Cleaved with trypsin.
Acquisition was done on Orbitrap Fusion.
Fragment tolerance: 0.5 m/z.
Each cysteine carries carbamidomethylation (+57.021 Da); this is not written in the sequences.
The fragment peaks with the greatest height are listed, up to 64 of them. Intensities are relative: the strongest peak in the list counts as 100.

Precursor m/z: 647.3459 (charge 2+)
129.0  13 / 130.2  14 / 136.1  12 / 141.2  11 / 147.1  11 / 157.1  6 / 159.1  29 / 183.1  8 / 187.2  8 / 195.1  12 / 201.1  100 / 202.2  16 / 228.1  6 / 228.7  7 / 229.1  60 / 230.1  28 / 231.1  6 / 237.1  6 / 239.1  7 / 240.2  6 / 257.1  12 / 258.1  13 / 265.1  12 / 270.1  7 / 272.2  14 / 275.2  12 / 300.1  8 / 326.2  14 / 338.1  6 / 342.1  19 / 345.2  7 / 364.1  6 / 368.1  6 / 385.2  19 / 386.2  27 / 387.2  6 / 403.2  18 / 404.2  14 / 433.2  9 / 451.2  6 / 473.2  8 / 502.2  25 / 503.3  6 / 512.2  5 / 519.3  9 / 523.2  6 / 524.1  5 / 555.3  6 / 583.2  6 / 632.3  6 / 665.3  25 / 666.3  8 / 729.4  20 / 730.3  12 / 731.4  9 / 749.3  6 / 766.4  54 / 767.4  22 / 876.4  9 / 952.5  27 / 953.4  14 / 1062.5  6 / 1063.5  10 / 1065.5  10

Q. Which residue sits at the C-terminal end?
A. Lysine, written K.

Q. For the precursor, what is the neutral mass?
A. 1292.677 Da, from (m/z − 1.00728) × 2.

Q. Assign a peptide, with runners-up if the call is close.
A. DILWTYVQQK, probability 0.99

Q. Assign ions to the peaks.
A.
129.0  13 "?" / 130.2  14 "?" / 136.1  12 "immonium Y" / 141.2  11 "?" / 147.1  11 "y1" / 157.1  6 "?" / 159.1  29 "immonium W" / 183.1  8 "?" / 187.2  8 "?" / 195.1  12 "?" / 201.1  100 "a2" / 202.2  16 "?" / 228.1  6 "?" / 228.7  7 "?" / 229.1  60 "b2" / 230.1  28 "?" / 231.1  6 "?" / 237.1  6 "?" / 239.1  7 "?" / 240.2  6 "?" / 257.1  12 "y2-H2O" / 258.1  13 "y2-NH3" / 265.1  12 "?" / 270.1  7 "?" / 272.2  14 "?" / 275.2  12 "y2" / 300.1  8 "?" / 326.2  14 "?" / 338.1  6 "?" / 342.1  19 "b3" / 345.2  7 "?" / 364.1  6 "?" / 368.1  6 "?" / 385.2  19 "y3-H2O" / 386.2  27 "y3-NH3" / 387.2  6 "y3-NH3 isotope" / 403.2  18 "y3" / 404.2  14 "?" / 433.2  9 "?" / 451.2  6 "?" / 473.2  8 "?" / 502.2  25 "y4" / 503.3  6 "y4 isotope" / 512.2  5 "?" / 519.3  9 "?" / 523.2  6 "?" / 524.1  5 "?" / 555.3  6 "?" / 583.2  6 "?" / 632.3  6 "?" / 665.3  25 "y5" / 666.3  8 "y5 isotope" / 729.4  20 "?" / 730.3  12 "?" / 731.4  9 "?" / 749.3  6 "y6-NH3" / 766.4  54 "y6" / 767.4  22 "y6 isotope" / 876.4  9 "?" / 952.5  27 "y7" / 953.4  14 "y7 isotope" / 1062.5  6 "?" / 1063.5  10 "?" / 1065.5  10 "y8"

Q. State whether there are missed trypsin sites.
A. Count: 0.